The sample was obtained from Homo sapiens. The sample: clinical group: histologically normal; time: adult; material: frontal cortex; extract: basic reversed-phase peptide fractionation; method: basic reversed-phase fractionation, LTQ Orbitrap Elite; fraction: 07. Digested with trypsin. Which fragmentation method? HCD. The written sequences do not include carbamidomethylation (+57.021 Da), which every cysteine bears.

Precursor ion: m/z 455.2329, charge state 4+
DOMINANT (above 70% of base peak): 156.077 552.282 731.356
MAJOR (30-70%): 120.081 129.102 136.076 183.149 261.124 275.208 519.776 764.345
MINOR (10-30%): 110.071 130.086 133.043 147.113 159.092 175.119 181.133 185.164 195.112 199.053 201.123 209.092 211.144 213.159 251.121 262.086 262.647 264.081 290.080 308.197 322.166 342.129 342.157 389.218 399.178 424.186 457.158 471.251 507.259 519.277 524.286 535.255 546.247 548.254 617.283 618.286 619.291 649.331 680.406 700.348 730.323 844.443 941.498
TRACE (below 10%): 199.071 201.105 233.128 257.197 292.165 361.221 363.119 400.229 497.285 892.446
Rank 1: KYPYPMPPLPDEDKK
Certainty: 99%
Modifications: none
Formula: C85H128N18O24S
Theoretical neutral mass: 1816.9070 Da
Error: -2.5 ppm
Bond coverage: 11 of 14
Protein match: Disintegrin and metalloproteinase domain-containing protein 22 (ADAM22, Q9P0K1)
Species: Homo sapiens
Neutral mass: 1816.902 Da
Order not fixed by the main ion series: K1-Y2, P10-D11, E12-D13
Identified fragments: {"129.102": "y1-H2O", "130.086": "y1-NH3", "136.076": "immonium Y", "147.113": "y1", "195.112": "b3^2+", "257.197": "y2-H2O", "275.208": "y2", "292.165": "b2", "308.197": "PPL internal", "342.129": "PDE internal", "361.221": "a3", "389.218": "b3", "424.186": "YPY internal", "457.158": "PDED internal", "471.251": "y8^2+", "519.277": "y4", "519.776": "y9^2+", "524.286": "a4", "535.255": "b4-NH3", "552.282": "b4", "617.283": "y5-NH3", "649.331": "b5", "731.356": "y6", "844.443": "y7", "941.498": "y8"}